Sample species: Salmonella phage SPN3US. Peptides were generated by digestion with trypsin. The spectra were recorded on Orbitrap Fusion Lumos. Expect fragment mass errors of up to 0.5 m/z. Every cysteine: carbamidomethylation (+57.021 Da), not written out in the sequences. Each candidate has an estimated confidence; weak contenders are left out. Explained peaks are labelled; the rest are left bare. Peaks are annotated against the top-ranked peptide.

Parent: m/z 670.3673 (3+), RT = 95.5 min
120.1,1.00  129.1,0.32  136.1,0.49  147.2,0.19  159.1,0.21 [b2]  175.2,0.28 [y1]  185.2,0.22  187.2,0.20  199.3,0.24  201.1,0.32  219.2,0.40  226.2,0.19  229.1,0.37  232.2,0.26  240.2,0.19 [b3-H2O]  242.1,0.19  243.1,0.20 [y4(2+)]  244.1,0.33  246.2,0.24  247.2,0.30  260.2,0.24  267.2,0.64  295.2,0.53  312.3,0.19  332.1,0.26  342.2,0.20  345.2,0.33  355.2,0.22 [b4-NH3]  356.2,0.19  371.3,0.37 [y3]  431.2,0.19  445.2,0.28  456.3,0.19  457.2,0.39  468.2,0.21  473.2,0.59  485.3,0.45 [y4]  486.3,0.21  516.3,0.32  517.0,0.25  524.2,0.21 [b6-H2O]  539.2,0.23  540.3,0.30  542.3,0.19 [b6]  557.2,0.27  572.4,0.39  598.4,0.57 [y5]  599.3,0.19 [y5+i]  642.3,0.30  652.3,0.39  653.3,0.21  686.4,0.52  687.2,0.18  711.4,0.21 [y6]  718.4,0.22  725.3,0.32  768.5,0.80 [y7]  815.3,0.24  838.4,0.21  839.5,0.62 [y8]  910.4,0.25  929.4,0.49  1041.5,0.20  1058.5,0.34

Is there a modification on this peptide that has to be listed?
No, nothing to report.

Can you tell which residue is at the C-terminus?
Arginine, R.

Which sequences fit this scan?
* ASVNGLPMIDTAAGLLNPVR (99%)

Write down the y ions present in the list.
y1, y3, y4, y5, y6, y7 and y8.

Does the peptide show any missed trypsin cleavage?
Missed cleavages: none.